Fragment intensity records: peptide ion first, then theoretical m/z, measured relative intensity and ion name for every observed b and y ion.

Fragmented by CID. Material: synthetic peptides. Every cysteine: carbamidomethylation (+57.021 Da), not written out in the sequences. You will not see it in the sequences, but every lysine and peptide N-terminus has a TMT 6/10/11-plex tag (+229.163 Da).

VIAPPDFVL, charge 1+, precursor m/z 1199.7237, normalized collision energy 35
442.323  250 b2
513.360  540 b3
590.318  20 y5
610.413  50 b4
687.371  1000 y6
758.408  110 y7
822.492  850 b6
871.492  30 y8
969.561  270 b7
1068.629  550 b8

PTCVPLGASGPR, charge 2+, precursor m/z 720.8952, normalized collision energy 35
272.172  30 y2
329.193  50 y3
377.714  20 y8++
416.225  70 y4
427.248  10 y9++
428.271  100 b2
487.262  60 y5
507.263  10 y10++
544.284  130 y6
557.787  30 y11++
588.301  490 b3
657.368  120 y7
687.370  980 b4
754.421  1000 y8
784.422  20 b5
853.489  280 y9
897.507  190 b6
954.528  180 b7
1013.520  230 y10
1025.565  270 b8
1112.597  160 b9
1114.567  210 y11
1169.619  140 b10
1266.671  110 b11

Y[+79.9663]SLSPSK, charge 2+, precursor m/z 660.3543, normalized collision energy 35
376.276  270 y1
463.308  110 y2
473.200  220 b1
560.361  1000 y3
647.393  390 y4
673.316  180 b3
760.477  350 y5
847.509  260 y6
857.401  100 b5
944.433  60 b6

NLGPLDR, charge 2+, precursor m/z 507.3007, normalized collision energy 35
175.119  420 y1
290.146  10 y2
344.213  190 b1
457.297  200 b2
500.283  60 y4
514.319  190 b3
557.304  140 y5
611.371  20 b4
670.388  130 y6
724.456  200 b5
839.482  1000 b6

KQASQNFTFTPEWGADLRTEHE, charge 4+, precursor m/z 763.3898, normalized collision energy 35
285.119  40 y2
343.165  10 y9+++
358.247  20 b2++
392.701  100 y6++
393.766  40 b3++
414.162  10 y3
437.282  20 b4++
485.733  20 y8++
501.311  100 b5++
514.244  50 y9++
515.210  30 y4
558.332  190 b6++
587.428  30 b1
607.283  240 y10++
631.867  290 b7++
645.967  20 y16+++
671.311  90 y5
682.390  370 b8++
715.487  120 b2
720.331  480 y12++
726.668  480 y18+++
755.925  20 b9++
770.855  20 y13++
779.357  10 y20+++
784.395  310 y6
786.524  40 b3
806.448  1000 b10++
822.044  10 y21+++
844.389  40 y14++
846.116  150 b18+++
854.975  20 b11++
873.556  20 b4
879.799  40 b19+++
894.913  60 y15++
899.422  100 y7
919.496  370 b12++
922.813  790 b20+++
968.447  160 y16++
970.459  110 y8
1001.614  10 b5
1012.536  40 b13++
1025.469  20 y17++
1027.480  300 y9
1041.047  20 b14++
1076.565  10 b15++
1115.657  20 b6
1134.078  130 b16++
1213.560  110 y10
1262.726  10 b7
1342.602  20 y11
1439.655  100 y12
1611.890  10 b10

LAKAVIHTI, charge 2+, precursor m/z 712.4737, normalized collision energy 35
343.254  50 b1
370.208  100 y3
414.291  30 b2
421.797  100 b4++
471.331  440 b5++
483.293  20 y4
505.832  10 y7++
527.873  660 b6++
541.350  10 y8++
582.361  340 y5
596.403  1000 b7++
646.926  690 b8++
653.398  30 y6
771.549  60 b3
842.586  90 b4
941.655  350 b5
1010.656  30 y7
1054.739  490 b6
1081.693  60 y8
1191.798  10 b7

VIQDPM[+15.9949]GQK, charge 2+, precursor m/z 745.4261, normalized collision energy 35
329.239  83 b1
376.276  83 y1
442.323  83 b2
561.356  83 y3
570.381  83 b3
685.408  1000 b4
805.444  625 y5
920.471  42 y6
1161.614  42 y8

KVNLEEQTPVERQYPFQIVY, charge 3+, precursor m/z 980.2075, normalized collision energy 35
521.837  38 b5++
522.292  77 y4
586.358  154 b6++
587.428  38 b1
650.387  308 b7++
686.497  77 b2
700.911  346 b8++
766.413  115 y6
798.972  231 b10++
863.493  154 b11++
929.477  38 y7
941.544  77 b12++
948.978  38 y15++
1005.573  231 b13++
1042.666  38 b5
1087.104  1000 b14++
1171.709  38 b6
1209.165  346 b16++
1213.636  38 y9
1273.194  731 b17++
1299.767  38 b7
1329.736  500 b18++
1400.815  77 b8
1538.800  115 y12

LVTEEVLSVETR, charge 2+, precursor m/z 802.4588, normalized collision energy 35
276.167  590 y2
343.254  800 b1
352.701  30 y6++
405.209  70 y3
442.323  630 b2
504.278  90 y4
543.370  270 b3
591.310  370 y5
672.413  640 b4
704.394  260 y6
900.524  530 b6
932.505  380 y8
1013.608  600 b7
1061.547  300 y9
1100.640  270 b8
1162.595  1000 y10
1199.708  40 b9
1261.663  870 y11
1328.751  790 b10
1429.799  90 b11

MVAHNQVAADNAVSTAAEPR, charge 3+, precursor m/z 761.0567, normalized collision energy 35
272.172  150 y2
334.691  110 b4++
361.211  30 b1
391.713  310 b5++
401.214  70 y3
455.742  1000 b6++
460.279  80 b2
472.251  100 y4
505.276  500 b7++
531.316  230 b3
540.795  430 b8++
543.289  130 y5
576.313  210 b9++
633.827  580 b10++
644.336  200 y6
668.375  210 b4
686.347  20 y14++
690.848  270 b11++
726.367  640 b12++
731.368  560 y7
775.901  340 b13++
782.418  90 b5
807.398  20 y16++
819.417  140 b14++
830.437  520 y8
869.941  40 b15++
875.927  10 y17++
901.474  180 y9
905.459  110 b16++
910.477  50 b6
911.446  30 y18++
940.978  290 b17++
1005.499  800 b18++
1009.545  100 b7
1015.517  230 y10
1054.026  10 b19++
1080.582  40 b8
1130.544  250 y11
1151.619  20 b9
1201.581  270 y12
1266.646  20 b10
1272.618  390 y13
1371.686  90 y14

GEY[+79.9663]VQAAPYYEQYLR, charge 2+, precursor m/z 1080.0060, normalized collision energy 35
416.234  90 b2
451.266  20 y3
579.325  140 y4
659.264  90 b3
708.367  50 y5
758.332  120 b4
871.431  100 y6
872.393  50 y13++
886.391  280 b5
936.914  30 y14++
957.428  420 b6
1028.465  910 b7
1034.494  50 y7
1125.518  10 b8
1131.547  1000 y8
1202.584  360 y9
1273.621  200 y10
1288.581  80 b9
1401.680  160 y11
1451.645  40 b10
1500.748  100 y12
1580.687  80 b11
1708.746  40 b12
1743.778  50 y13
1871.809  10 b13
1872.820  20 y14
1984.893  50 b14

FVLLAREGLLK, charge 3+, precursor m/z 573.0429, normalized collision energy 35
188.642  40 y1++
376.276  780 y1
377.239  400 b1
394.758  10 y5++
465.310  730 b6++
472.808  80 y6++
476.307  320 b2
489.360  860 y2
508.327  200 y7++
529.832  240 b7++
558.342  120 b8++
564.869  150 y8++
589.391  420 b3
602.444  170 y3
614.884  140 b9++
621.411  450 y9++
659.465  540 y4
670.945  470 y10++
671.426  1000 b10++
702.475  510 b4
773.512  410 b5
788.508  510 y5
944.609  10 y6
1015.646  10 y7
1058.656  10 b7
1115.677  10 b8
1228.761  20 b9
1341.846  20 b10

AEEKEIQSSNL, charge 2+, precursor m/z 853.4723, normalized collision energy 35
301.207  20 b1
430.250  60 b2
523.300  210 b5++
548.267  10 y5
559.292  70 b3
579.842  100 b6++
643.871  450 b7++
661.352  10 y6
687.387  150 b8++
730.904  200 b9++
787.925  1000 b10++
790.394  20 y7
916.550  40 b4
1045.593  70 b5
1147.652  60 y8
1158.677  110 b6
1276.695  40 y9
1286.736  40 b7
1405.737  30 y10
1460.800  10 b9

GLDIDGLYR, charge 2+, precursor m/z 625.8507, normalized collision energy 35
287.192  20 b1
400.276  40 b2
508.288  1000 y4
515.303  550 b3
628.387  10 b4
736.399  390 y6
743.414  870 b5
800.435  70 b6
851.426  30 y7
913.519  150 b7
964.510  10 y8
1076.583  80 b8